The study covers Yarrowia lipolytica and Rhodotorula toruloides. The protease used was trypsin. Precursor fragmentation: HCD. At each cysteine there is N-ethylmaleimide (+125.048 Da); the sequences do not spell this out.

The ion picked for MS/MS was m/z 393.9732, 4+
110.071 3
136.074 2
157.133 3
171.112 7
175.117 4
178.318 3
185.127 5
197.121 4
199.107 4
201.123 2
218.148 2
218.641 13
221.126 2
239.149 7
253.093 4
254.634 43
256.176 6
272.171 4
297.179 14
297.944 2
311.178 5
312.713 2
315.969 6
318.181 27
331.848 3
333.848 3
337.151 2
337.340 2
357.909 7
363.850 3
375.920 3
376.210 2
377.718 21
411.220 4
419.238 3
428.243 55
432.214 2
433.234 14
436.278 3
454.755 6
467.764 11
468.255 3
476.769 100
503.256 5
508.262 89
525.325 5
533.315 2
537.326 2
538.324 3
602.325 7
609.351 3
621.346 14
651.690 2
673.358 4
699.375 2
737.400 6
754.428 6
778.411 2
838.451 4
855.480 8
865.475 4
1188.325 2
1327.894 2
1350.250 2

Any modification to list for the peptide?
No, nothing to report.

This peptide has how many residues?
Its length is 14 residues.

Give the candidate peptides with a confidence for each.
#1 VRHDIPTGATPRPR (99%)

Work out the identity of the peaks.
110.071 (imm H) | 171.112 (internal PT-CO) | 175.117 (y1) | 197.121 (b3 2+) | 199.107 (internal PT) | 239.149 (b2-NH3) | 253.093 (internal HD) | 254.634 (b4 2+) | 256.176 (b2) | 272.171 (y2) | 311.178 (b5 2+) | 318.181 (y9 3+) | 376.210 (b3-NH3) | 377.718 (y7 2+) | 419.238 (y8-H2O 2+) | 428.243 (y8 2+) | 467.764 (y9-H2O 2+) | 468.255 (y9-NH3 2+) | 476.769 (y9 2+) | 508.262 (b4) | 525.325 (y4) | 533.315 (y10 2+) | 609.351 (y5-NH3) | 621.346 (b5) | 737.400 (y13 2+) | 754.428 (y7) | 838.451 (y8-NH3) | 855.480 (y8)

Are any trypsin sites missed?
The sequence shows 1: after R2.

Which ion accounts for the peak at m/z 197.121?
The peak at m/z 197.121 comes from b3 2+, that is, the first 3 residues (VRH), charge 2+.

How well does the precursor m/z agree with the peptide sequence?
Error in ppm: -0.5 (calculated m/z 393.9734).